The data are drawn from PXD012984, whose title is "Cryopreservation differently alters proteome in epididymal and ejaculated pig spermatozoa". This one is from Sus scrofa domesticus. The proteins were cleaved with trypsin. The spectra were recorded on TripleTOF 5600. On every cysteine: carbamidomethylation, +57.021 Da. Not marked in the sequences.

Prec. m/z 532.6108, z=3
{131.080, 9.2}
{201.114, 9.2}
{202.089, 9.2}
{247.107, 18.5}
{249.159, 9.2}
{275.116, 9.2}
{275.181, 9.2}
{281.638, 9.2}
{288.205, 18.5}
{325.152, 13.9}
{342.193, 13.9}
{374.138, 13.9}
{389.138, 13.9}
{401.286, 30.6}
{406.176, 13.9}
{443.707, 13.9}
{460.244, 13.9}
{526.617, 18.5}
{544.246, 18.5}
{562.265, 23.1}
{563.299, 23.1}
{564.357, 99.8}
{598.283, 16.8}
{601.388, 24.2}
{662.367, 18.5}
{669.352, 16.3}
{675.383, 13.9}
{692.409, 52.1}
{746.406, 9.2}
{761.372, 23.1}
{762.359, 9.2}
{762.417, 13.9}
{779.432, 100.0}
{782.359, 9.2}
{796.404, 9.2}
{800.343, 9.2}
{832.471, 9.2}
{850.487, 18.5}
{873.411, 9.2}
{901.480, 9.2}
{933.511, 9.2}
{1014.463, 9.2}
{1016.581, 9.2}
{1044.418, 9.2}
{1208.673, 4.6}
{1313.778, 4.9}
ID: QYNVGPSASQYLLR
Chance of being right: 99%
PTMs: none; Elemental formula: C71H110N20O22; Monoisotopic mass: 1594.8104 Da; Precursor mass error: +0.1 ppm; Bonds covered: 8 of 13; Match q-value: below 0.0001; Order taken from the database: Q1-N3, V4-G5, P6-S7, L13-R14
Annotated peaks:
288.205 y2
389.138 b3-NH3
401.286 y3
406.176 b3
526.617 p-H2O 3+
544.246 b5-H2O
562.265 b5
564.357 y4
675.383 y5-NH3
692.409 y5
762.417 y6-NH3
779.432 y6
800.343 b8-NH3
832.471 y7-H2O
850.487 y7
1014.463 b10-H2O